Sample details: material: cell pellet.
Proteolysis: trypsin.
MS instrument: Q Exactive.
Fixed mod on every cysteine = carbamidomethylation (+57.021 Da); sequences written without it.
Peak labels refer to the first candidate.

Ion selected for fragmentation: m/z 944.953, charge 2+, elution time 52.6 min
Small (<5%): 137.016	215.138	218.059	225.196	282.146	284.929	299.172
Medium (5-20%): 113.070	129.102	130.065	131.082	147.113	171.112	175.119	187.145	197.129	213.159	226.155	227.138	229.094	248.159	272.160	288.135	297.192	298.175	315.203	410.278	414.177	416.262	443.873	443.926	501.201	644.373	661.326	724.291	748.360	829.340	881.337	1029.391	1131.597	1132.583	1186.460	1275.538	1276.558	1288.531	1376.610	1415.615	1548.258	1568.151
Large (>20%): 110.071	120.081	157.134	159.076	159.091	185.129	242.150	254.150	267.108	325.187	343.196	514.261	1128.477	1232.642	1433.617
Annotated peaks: 147.11 = y1 +K, 248.16 = y2 +T, 514.26 = y4 +HE, 661.33 = y5 +F, 748.36 = y6 +S, 1128.48 = y9 +GCY, 1275.54 = y10 +F, 1376.61 = y11 +T, 1433.62 = y12 +G, 185.13 = b2 +AL, 242.15 = b3 +G, 343.20 = b4 +T, 129.10 = y1-H2O, 1415.62 = y12-H2O, 325.19 = b4-H2O, 157.13 = a2, 315.20 = a4, 131.08 = int GT-CO, 159.08 = int GT, 171.11 = int LG, 187.15 = int TI-CO, 197.13 = int TI-H2O, 215.14 = int TI, 218.06 = int GC, 254.15 = int LGT-H2O, 267.11 = int HE, 272.16 = int LGT, 414.18 = int FHE, 110.07 = immonium H, 120.08 = immonium F
Leading candidate: ALGTIGTFGCYSFHETK (0.99)
Modified residues: only the fixed ones
Molecular formula: C85H125N21O26S
Share of listed intensity explained: 68%
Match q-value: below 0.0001
Measured neutral mass: 1887.891 Da